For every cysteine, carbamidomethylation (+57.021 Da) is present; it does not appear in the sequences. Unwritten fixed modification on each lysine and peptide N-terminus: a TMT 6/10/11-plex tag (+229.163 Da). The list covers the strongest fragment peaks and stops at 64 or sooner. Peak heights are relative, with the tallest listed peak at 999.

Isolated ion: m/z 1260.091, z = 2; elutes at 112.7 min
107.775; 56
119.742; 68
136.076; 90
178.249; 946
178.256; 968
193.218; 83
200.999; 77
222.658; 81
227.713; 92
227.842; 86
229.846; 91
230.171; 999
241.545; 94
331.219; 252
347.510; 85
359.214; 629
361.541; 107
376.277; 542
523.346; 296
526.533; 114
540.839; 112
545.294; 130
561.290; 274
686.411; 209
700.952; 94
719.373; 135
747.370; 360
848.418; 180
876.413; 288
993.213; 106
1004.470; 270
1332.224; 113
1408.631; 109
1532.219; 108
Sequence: EW(+15.99)WEQM(+15.99)NFYEEYFK
Chance of being right: 35%
Also possible: EWW(+15.99)EQM(+15.99)NFYEEYFK (confidence 35%)
Fragment ions (best match):
ion	m/z
imm. Y	136.076
whole tag	230.171
a1	331.219
b1	359.214
y1	376.277
y2	523.346
b2	561.290
y3	686.411
a3	719.373
b3	747.370
a4	848.418
b4	876.413
b5	1004.470

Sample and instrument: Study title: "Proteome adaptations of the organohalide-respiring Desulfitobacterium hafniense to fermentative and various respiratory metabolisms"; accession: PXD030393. The sample was obtained from Desulfitobacterium hafniense DCB-2. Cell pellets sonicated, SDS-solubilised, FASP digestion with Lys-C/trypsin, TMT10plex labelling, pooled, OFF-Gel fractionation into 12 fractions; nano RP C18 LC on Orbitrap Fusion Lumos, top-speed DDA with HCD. Recorded for this sample: strain: DCB-2; material: cells; extract: OFF-Gel peptide fraction; fraction: 01. The proteins were cleaved with trypsin. Mass spectrometer: Orbitrap Fusion Lumos. Fragmentation method: HCD.